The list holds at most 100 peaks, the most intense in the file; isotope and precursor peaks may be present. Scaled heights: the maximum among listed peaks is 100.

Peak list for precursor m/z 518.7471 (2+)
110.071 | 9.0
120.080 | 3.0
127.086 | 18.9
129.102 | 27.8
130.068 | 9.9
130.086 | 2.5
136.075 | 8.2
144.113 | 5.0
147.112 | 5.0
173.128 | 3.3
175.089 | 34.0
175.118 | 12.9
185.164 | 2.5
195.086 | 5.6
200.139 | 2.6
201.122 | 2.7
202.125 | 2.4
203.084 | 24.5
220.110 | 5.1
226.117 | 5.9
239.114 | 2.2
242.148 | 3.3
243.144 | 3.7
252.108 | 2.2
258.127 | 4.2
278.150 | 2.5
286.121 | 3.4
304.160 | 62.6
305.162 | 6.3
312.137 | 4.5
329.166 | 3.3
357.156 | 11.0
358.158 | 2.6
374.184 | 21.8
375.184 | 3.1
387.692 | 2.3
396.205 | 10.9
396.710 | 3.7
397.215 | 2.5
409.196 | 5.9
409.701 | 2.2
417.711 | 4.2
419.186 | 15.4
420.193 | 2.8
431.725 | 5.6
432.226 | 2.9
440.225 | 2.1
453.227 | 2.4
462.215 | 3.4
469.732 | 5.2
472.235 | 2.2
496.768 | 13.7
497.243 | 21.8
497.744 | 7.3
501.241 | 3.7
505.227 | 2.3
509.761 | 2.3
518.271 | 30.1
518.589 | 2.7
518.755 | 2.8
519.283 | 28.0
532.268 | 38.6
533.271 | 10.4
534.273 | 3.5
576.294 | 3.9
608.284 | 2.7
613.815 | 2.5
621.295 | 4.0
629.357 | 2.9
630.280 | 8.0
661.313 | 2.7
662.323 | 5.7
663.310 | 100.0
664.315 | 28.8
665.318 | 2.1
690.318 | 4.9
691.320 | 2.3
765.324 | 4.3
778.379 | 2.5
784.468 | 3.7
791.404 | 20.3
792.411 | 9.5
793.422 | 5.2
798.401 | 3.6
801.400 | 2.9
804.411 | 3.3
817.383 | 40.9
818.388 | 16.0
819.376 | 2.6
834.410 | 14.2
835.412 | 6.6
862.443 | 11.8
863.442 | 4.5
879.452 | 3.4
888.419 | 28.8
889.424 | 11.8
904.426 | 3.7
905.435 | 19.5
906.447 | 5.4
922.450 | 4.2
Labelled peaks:
175.09	a2
175.12	y1
203.08	b2
243.14	internal-AK[+43.0058]
258.13	y4-NH3++
304.16	y2
305.16	y2 isotope
357.16	b3-NH3
358.16	internal-IDE
374.18	b3
375.18	b3 isotope
409.20	y6-NH3++
409.70	y6-NH3++ isotope
417.71	y6++
419.19	y3
420.19	y3 isotope
453.23	y7++
505.23	b4
532.27	y4
533.27	y4 isotope
534.27	y4 2nd isotope
663.31	y5
664.32	y5 isotope
665.32	y5 2nd isotope
817.38	y6-NH3
818.39	y6-NH3 isotope
834.41	y6
835.41	y6 isotope
888.42	y7-NH3
889.42	y7-NH3 isotope
Top candidate: MAK[+43.0058]MIDER (fairly confident)
Mods: carbamylation on K3
Molecular formula: C41H73N13O14S2
Calculated monoisotopic mass: 1035.4841 Da
Error: -4.3 ppm
Intensity explained: 54%
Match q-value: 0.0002
Taxon: Homo sapiens
Neutral mass: 1035.480 Da
Order not shown by the fragments: none

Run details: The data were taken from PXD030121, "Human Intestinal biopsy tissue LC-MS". The sample comes from Homo sapiens. Proteomic analysis of colon biopsy tissue from ulcerative colitis patients, comparing responders and non-responders to infliximab, and severe versus mild disease without infliximab history. The aim is to identify candidate drug targets and predictors of non-response to infliximab. The sample: material: colon biopsy tissue; clinical group: severe ulcerative colitis; treatment: none (no infliximab history). Digestion of the proteins employed trypsin. Instrument: Orbitrap Exploris 480, HCD.